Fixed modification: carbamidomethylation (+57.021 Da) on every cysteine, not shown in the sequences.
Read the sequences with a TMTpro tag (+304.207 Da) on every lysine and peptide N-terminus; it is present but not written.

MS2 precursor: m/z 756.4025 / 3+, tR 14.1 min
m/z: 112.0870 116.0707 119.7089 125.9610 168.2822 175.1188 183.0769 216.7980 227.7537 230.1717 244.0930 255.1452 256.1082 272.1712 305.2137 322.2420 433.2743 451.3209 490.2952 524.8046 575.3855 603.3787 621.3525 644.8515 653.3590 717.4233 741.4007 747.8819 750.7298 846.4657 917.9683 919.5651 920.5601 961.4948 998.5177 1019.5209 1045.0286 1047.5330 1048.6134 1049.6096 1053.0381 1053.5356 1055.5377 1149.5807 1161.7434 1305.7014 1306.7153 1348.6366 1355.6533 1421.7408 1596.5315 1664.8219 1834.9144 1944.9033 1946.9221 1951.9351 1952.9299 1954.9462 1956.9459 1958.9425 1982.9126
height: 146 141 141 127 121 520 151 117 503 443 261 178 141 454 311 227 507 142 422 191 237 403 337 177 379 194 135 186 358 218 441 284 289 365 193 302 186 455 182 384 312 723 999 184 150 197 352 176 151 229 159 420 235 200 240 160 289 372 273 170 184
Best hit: QGINEDQEESQKPR via the M+1 peak (90%)
Modifications: only the fixed ones
Theoretical neutral mass: 2265.1846 Da
Intensity explained: 36%
Bond coverage: 10 of 13
Protein match: tRNA methyltransferase 10 homolog A (TRMT10A, Q8TBZ6)
Observed mass: 2266.186 Da (M+1 peak)
Identified fragments: 175.1188 y1, 272.1712 y2, 919.5651 y5, 1048.6134 y6, 524.8046 y6++, 1305.7014 y8, 653.3590 y8++, 433.2743 b1, 490.2952 b2, 603.3787 b3, 717.4233 b4, 846.4657 b5, 961.4948 b6, 255.1452 y2-NH3, 644.8515 y8-NH3++, 575.3855 a3, 112.0870 imm. R-NH3, 305.2137 tag ion, 1049.6096 y6 isotope, 1306.7153 y8 isotope

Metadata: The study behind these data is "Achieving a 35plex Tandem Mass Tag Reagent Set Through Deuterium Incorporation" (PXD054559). The sample was taken from Homo sapiens. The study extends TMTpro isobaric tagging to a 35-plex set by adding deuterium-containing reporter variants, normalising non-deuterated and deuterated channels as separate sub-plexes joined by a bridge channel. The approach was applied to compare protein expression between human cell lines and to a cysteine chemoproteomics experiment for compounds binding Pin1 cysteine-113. The sample: material: cells. The proteins were cleaved with trypsin. Fragmentation technique: HCD.